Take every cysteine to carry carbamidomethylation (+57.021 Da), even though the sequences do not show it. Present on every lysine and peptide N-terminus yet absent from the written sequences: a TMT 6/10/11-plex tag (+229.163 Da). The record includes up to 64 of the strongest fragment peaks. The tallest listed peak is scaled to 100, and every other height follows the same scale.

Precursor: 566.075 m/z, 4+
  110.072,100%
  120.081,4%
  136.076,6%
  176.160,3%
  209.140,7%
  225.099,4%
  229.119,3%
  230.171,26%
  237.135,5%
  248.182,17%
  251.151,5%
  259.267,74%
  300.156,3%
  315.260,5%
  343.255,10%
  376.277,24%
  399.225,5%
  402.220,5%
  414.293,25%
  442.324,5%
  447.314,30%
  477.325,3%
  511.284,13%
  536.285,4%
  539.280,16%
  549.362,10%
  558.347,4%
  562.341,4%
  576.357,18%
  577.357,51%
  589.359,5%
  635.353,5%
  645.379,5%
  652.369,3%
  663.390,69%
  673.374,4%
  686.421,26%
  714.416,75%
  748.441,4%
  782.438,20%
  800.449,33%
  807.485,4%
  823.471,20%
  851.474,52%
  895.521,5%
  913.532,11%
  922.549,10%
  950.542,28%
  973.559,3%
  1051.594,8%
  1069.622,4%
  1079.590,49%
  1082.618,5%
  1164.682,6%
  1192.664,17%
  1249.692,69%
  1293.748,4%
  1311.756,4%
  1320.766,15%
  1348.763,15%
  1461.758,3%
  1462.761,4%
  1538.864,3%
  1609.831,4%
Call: LAYHHVELGVLHSEAK
How sure: near certain, 99%
Share of listed intensity explained: 80%; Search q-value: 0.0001
Explained peaks:
imm H 110.072
b4 714.416
b9 1249.692
y4 663.390
b5 851.474
b3 577.357
b7 1079.590
y5 800.449
y2 447.314
b6 950.542
a4 686.421
cleaved tag 230.171
b2 414.293
y1 376.277
y5-18 782.438
y3 576.357
b8 1192.664
b10 1348.763
a10 1320.766
y6 913.532
b1 343.255
a6 922.549
a3 549.362
a7 1051.594
internal HV-28 209.140
a8 1164.682
imm Y 136.076
internal HV 237.135
y4-18 645.379
y6-18 895.521
a1 315.260
internal VELG 399.225
internal LH 251.151
y8 1069.622
y3-18 558.347
y10-18 1293.748
y10 1311.756
internal HS 225.099
internal ELG 300.156
internal VE 229.119

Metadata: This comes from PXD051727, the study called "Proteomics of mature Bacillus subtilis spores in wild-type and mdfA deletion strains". The sample originates from Bacillus subtilis PY79. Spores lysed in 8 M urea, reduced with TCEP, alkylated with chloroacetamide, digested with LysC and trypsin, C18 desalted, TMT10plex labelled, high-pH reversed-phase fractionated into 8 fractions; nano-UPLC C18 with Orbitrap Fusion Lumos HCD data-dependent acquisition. Sample conditions: strain: PY79; material: mature spores; extract: high pH reversed-phase peptide fraction; fraction: 4. The proteins were cleaved with trypsin.